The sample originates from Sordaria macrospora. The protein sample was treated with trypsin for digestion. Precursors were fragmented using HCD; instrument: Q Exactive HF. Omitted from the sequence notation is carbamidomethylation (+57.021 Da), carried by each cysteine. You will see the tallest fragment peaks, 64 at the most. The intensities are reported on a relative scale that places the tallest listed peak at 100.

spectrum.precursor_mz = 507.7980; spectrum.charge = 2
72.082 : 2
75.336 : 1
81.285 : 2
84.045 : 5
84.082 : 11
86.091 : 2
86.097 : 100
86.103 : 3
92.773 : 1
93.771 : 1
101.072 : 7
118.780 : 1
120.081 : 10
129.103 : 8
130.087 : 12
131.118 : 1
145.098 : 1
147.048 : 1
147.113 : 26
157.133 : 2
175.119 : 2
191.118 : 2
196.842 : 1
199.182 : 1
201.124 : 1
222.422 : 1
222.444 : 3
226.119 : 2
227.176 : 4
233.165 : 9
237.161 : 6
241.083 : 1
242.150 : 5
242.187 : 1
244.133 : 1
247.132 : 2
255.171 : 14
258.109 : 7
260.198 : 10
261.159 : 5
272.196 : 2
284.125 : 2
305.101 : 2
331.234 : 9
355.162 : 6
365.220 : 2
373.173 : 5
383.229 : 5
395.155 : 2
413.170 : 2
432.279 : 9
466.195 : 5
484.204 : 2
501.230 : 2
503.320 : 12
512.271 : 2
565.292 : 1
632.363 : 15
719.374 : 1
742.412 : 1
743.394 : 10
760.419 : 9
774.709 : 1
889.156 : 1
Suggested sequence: (fo)-LLQEATAIK
Conf.: 0.80
Measured neutral mass: 1013.581 Da
Assignments: 84.045 is Imm-E-H2O | 84.082 is Imm-K-NH3 | 86.097 is Imm-L/I | 101.072 is Imm-Q | 129.103 is y1-H2O | 130.087 is y1-NH3 | 147.113 is y1 | 227.176 is a2 | 237.161 is b2-H2O | 242.150 is internal-LQ | 242.187 is y2-H2O | 255.171 is b2 | 258.109 is internal-QE | 260.198 is y2 | 331.234 is y3 | 365.220 is b3-H2O | 373.173 is internal-EATA | 383.229 is b3 | 432.279 is y4 | 503.320 is y5 | 512.271 is b4 | 632.363 is y6 | 742.412 is y7-H2O | 743.394 is y7-NH3 | 760.419 is y7